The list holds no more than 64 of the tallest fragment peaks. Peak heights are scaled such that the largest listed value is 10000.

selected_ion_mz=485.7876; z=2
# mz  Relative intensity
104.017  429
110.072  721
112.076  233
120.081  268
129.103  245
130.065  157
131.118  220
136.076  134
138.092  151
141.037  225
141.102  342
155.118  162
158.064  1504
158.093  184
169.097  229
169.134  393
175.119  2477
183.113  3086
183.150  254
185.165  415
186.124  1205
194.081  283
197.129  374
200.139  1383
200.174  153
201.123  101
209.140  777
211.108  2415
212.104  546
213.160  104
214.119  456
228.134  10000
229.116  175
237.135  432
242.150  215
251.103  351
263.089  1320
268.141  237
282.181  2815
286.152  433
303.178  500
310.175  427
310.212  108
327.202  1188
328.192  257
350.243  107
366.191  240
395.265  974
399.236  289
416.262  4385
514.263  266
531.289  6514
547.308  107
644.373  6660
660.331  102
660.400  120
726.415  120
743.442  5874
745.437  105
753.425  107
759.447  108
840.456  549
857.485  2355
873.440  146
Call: LNVLDLQR (firm)
Modified residues: none | Monoisotopic mass: 969.5607 Da | Source protein: 1,4-dihydroxy-2-naphthoyl-CoA synthase (menB, P23966) | Protein's organism: Bacillus subtilis | Precursor neutral mass: 969.561 Da | Residues whose order the peaks leave open: none
Ion assignments: {"y1": 175.119, "y2": 303.178, "y3": 416.262, "y4": 531.289, "y5": 644.373, "y6": 743.442, "y7": 857.485, "b2": 228.134, "b3": 327.202, "y1-NH3": 158.093, "y2-NH3": 286.152, "y3-NH3": 399.236, "y4-NH3": 514.263, "y6-NH3": 726.415, "y7-NH3": 840.456, "b2-NH3": 211.108, "b3-NH3": 310.175, "a2": 200.139, "int. VL-CO": 185.165, "int. NV-CO": 186.124, "int. LD-CO": 201.123, "int. VL": 213.160, "int. NV": 214.119, "int. LD": 229.116, "int. LQ": 242.150}

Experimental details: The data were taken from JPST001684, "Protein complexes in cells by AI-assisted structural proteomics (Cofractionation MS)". The sample was obtained from Bacillus subtilis subsp. subtilis str. 168. The sample: strain: 168. Protein cleavage by trypsin. Measurements were performed with Q Exactive as the instrument.